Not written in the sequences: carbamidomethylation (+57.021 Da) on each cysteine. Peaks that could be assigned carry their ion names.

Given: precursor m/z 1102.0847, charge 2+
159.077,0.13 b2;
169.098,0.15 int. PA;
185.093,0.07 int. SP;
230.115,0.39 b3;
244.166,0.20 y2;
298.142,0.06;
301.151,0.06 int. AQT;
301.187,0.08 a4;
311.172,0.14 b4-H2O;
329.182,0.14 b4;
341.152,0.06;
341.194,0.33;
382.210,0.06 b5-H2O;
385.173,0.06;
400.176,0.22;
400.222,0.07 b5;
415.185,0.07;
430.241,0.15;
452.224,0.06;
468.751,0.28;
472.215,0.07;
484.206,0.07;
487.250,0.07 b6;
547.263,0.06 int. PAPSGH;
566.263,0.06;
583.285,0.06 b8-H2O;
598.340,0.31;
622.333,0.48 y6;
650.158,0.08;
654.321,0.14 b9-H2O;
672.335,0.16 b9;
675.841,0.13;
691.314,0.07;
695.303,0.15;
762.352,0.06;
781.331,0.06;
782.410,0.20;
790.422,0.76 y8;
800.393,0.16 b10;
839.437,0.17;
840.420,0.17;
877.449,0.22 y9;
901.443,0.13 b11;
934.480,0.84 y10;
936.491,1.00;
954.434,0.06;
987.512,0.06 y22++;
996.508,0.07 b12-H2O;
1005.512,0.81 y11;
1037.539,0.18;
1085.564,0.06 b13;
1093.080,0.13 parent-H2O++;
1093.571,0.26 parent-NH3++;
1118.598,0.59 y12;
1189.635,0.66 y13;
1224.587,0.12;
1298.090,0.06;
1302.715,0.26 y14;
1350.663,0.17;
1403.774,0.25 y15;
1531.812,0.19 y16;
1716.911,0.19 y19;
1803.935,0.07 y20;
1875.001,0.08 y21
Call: SAAVASGGAQTLALAGSPAPSGHPK
Assignment confidence: 0.99
Runners-up: nothing close
Backbone bonds with an ion: 16 of 24
Protein's organism: Homo sapiens
Neutral mass: 2202.155 Da
Order not shown by the fragments: S1-A2, G7-A9, P18-A19, P20-H23, P24-K25

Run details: The sample comes from Homo sapiens. Fragmentation technique: HCD.